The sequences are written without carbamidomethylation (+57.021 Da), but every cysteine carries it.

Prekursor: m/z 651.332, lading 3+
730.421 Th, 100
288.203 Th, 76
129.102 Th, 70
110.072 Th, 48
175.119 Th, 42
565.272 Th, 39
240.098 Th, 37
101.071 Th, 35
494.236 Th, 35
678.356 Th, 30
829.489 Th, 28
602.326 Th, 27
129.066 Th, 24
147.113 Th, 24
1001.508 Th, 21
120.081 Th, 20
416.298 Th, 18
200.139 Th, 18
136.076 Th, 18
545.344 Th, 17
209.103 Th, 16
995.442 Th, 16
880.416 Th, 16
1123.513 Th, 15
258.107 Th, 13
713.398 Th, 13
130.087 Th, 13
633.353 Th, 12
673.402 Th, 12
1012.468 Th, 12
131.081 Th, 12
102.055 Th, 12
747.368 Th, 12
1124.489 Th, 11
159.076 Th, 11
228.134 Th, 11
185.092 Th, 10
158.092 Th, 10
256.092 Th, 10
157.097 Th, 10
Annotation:
147.113  y1 +K
416.298  y3 +LR
545.344  y4 +E
673.402  y5 +Q
730.421  y6 +G
829.489  y7 +V
258.107  b2 +[Acetyl]-SQ
494.236  b4 +VH
565.272  b5 +A
678.356  b6 +L
880.416  b8 +SD
995.442  b9 +D
129.102  y1-H2O
130.087  y1-NH3
200.139  y3-NH3++
713.398  y6-NH3
240.098  b2-H2O
102.055  a1
157.097  int VG
209.103  int HA
228.134  int QV
101.071  imm(Q)
110.072  imm(H)
Peptide: [Acetyl]-SQVHALSDDQVGQELRK, 0.99
PTMs: acetylation on the N-terminus | Chemical formula: C81H134N26O30 | Theoretical neutral mass: 1950.9759 Da | Intensity explained: 65% | Backbone bonds with an ion: 12 of 16 | Protein: V-type proton ATPase subunit E (vma-4, Q01278) | Protein positions: 2-18 | Protein's organism: Neurospora crassa | Observed mass: 1950.974 Da | Order taken from the database: S1-Q2, V3-H4, S7-D8, L15-R16

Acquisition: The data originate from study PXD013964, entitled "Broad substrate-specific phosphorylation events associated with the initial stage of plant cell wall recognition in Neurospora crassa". Derived from Neurospora crassa. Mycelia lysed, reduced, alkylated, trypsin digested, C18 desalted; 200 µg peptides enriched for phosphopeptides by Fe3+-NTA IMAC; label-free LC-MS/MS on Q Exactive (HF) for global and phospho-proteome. Digested with trypsin.